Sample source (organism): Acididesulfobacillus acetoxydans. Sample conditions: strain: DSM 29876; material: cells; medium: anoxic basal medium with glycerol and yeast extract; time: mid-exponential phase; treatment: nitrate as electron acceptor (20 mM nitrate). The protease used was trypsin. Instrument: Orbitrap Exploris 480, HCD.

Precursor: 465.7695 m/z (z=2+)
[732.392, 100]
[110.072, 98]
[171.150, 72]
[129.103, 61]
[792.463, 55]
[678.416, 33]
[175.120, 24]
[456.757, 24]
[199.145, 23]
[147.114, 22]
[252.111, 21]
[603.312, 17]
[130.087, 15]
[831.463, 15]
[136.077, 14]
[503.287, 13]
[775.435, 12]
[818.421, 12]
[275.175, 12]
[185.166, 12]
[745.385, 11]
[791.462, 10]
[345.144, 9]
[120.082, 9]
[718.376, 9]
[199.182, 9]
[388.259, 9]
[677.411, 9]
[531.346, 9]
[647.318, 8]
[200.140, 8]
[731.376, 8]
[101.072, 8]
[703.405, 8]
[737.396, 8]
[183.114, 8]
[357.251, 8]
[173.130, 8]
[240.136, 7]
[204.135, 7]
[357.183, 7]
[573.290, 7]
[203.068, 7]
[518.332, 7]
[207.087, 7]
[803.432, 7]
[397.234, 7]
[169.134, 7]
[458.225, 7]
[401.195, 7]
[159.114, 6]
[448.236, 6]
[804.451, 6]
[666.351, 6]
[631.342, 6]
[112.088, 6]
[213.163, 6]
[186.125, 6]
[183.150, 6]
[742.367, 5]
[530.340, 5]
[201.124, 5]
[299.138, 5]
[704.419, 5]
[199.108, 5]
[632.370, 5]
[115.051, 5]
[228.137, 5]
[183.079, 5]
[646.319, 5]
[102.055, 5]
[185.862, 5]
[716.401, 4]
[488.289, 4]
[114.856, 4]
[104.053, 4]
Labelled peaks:
147.114: y1 +K
204.135: y2 +G
275.175: y3 +A
388.259: y4 +L
503.287: y5 +D
631.342: y6 +Q
732.392: y7 +T
831.463: y8 +V
199.145: b2 +VV
129.103: y1-H2O
130.087: y1-NH3
186.125: y2-H2O
171.150: a2
456.757: precursor-H2O^2+
345.144: internal TQD
458.225: internal TQDL
101.072: imm(Q)
Plausible peptides:
1. VVTQDLAGK (99%)
Monoisotopic mass: 929.5182 Da
Matched intensity: 40%
Backbone bonds with an ion: 8 of 8
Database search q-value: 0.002
Protein match: CobQ/CobB/MinD/ParA nucleotide binding domain protein (DEACI_0223, A0A8S0X144)
Location: 219-227
Neutral mass: 929.524 Da
Stretches of unproven order: none